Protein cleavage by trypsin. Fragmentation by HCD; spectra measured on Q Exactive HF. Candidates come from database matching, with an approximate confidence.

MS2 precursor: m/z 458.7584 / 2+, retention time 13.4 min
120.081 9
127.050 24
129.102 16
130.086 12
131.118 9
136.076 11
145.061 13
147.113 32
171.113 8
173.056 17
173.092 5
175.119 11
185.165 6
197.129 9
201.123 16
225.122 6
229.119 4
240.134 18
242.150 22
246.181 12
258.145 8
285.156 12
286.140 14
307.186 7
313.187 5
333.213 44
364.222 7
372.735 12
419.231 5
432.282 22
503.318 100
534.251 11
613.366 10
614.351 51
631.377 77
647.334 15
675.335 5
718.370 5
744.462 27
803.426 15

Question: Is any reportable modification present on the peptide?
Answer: No, nothing to report.

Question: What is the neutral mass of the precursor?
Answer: The m/z less the proton mass (1.00728), all multiplied by 2, is 915.502 Da.

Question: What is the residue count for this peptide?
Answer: 9 residues in total.

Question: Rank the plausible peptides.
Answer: GDLQAVSVK
How sure: 99%

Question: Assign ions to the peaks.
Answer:
y1-H2O 129.102
y1-NH3 130.086
a2 145.061
y1 147.113
internal-AV 171.113
b2 173.056
internal-DL-CO 201.123
internal-DL 229.119
internal-LQ 242.150
y2 246.181
a3 258.145
b3 286.140
y6-H2O(2+) 307.186
internal-LQA 313.187
y3 333.213
y7-NH3(2+) 364.222
y7(2+) 372.735
y4 432.282
y5 503.318
y6-H2O 613.366
y6-NH3 614.351
y6 631.377
y7 744.462

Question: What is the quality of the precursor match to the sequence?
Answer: The computed m/z is 458.7585; the error is therefore -0.3 ppm.

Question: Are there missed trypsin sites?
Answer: No.

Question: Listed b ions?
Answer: b2 and b3.

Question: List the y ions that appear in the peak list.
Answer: y1, y2, y3, y4, y5, y6 and y7.